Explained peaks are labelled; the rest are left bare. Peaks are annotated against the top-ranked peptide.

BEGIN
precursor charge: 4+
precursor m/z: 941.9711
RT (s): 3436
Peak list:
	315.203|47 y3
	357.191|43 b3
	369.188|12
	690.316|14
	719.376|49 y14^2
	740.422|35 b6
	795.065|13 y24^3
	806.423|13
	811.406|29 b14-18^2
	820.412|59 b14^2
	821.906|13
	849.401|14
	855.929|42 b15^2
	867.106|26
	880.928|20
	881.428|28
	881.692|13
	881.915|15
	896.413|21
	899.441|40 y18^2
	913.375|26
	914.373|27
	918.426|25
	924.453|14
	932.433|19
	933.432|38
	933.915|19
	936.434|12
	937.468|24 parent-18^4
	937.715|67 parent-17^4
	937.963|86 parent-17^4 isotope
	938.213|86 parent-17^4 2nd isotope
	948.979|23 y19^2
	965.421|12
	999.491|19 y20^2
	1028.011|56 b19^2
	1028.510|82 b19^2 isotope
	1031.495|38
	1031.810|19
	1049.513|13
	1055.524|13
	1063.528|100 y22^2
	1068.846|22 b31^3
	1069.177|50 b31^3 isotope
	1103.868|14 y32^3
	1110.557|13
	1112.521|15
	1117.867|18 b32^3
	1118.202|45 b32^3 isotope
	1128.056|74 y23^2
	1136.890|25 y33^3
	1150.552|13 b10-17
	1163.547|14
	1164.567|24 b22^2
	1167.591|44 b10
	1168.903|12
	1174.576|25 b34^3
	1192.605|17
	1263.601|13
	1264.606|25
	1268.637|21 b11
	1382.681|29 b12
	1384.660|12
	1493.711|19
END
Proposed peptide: GWIVQRPNTDTNKEAGTVSTGDYGRGDSAGLFVAPK
Conf.: 99%
Theoretical neutral mass: 3763.8554 Da; Precursor error: -0.0 ppm; Matched intensity: 68%; Backbone bonds with an ion: 18 of 35; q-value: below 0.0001; Protein match: PsbP C-terminal domain-containing protein (Esi_0368_0002, D8LLI1); Taxon: Ectocarpus siliculosus; Residues whose order the peaks leave open: G1-I3, Q5-R6, P7-D10, T20-D22, Y23-L31, P35-K36

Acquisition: Origin (species): Ectocarpus siliculosus. Sample details: strain: Ec32; material: histones from isolated nuclei; extract: acid-extracted histones, SDS-PAGE gel band, protease digest. Proteolysis: trypsin. Mass spectrometer Q Exactive HF-X, fragmentation HCD.